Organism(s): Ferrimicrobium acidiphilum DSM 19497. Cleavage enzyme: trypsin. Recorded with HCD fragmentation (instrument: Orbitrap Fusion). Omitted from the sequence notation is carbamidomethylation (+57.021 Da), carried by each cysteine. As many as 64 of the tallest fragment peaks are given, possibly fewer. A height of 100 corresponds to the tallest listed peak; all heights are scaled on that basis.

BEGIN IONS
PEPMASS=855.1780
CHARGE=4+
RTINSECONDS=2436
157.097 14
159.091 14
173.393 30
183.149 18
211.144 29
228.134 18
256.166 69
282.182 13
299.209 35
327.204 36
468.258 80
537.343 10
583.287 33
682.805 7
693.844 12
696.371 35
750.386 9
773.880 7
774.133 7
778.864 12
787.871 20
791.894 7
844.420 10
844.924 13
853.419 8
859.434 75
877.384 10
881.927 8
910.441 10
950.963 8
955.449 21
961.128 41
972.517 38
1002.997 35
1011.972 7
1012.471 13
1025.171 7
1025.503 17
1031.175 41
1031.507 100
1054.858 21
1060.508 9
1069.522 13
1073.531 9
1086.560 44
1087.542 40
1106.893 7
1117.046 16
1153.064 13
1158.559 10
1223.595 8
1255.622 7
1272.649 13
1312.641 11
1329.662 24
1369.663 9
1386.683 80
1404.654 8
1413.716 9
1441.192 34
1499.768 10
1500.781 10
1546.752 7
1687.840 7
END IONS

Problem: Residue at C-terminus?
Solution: Lysine [K].

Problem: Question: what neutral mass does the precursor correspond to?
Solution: By the relation M = (m/z − 1.00728) × 4, M is 3416.683 Da.

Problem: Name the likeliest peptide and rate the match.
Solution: VGVAPLPTFSGHSYPGYSTIGGWNLYIN[Deamidated]PHSK
Match confidence: 0.99

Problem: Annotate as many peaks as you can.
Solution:
468.26,y4
583.29,y5
696.37,y6
859.43,y7
972.52,y8
1086.56,y9
1272.65,y10
1329.66,y11
1386.68,y12
693.84,y12++
1499.77,y13
750.39,y13++
1687.84,y15
844.42,y15++
1003.00,y18++
1441.19,y26++
961.13,y26+++
1031.18,y28+++
1054.86,y29+++
1106.89,y31+++
157.10,b2
256.17,b3
327.20,b4
537.34,b6
1413.72,b14
1073.53,b22++
1223.60,b24++
1069.52,y9-NH3
1255.62,y10-NH3
1312.64,y11-NH3
1369.66,y12-NH3
791.89,y14-H2O++
950.96,b19-H2O++
299.21,a4
183.15,int. PL-CO
211.14,int. PL
228.13,int. NL
282.18,int. APL
159.09,W immonium
844.92,y15++ 13C
1031.51,y28+++ 13C
1500.78,y13 13C